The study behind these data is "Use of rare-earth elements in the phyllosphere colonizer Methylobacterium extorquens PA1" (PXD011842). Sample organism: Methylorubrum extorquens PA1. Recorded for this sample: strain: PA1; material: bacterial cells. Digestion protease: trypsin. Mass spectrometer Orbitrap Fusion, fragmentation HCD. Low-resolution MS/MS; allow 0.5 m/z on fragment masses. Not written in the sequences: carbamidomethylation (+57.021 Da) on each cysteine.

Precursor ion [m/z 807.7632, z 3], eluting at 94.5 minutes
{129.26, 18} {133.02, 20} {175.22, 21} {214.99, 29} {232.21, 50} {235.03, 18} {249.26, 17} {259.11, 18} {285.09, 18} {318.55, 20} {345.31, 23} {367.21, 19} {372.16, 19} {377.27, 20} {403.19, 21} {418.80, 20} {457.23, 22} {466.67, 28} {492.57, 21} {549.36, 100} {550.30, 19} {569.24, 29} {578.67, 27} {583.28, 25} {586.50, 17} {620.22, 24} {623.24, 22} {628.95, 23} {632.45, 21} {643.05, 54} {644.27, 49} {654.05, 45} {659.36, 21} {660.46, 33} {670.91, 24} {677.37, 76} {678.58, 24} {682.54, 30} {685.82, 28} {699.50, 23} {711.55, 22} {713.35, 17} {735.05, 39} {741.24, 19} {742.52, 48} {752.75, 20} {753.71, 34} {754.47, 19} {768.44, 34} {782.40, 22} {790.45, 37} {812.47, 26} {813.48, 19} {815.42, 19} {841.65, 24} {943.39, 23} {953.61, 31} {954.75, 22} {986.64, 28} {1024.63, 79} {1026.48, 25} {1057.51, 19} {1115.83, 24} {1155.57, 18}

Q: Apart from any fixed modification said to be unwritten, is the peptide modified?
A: The answer is no.

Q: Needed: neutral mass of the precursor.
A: Take the m/z, subtract 1.00728, multiply what remains by 3, and you get 2420.268 Da.

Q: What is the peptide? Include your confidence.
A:
#1 RQGLQVACLEEIAYLQGFIGR - secure, 99%

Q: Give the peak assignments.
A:
129.26,a1
175.22,y1
232.21,y2
285.09,b2
345.31,y3
377.27,b7++
457.23,b8++
492.57,y4
549.36,y5
550.30,y5 iso1
569.24,y10++ or b10-H2O++
578.67,b10++
583.28,b5
643.05,b11++
659.36,y6-H2O
677.37,y6
682.54,b6
699.50,b12++
735.05,b13++
753.71,b7
790.45,y7
953.61,y8
954.75,y8 iso1
1024.63,y9
1026.48,b9
1155.57,b10

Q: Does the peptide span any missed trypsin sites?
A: 1 skipped, after R1.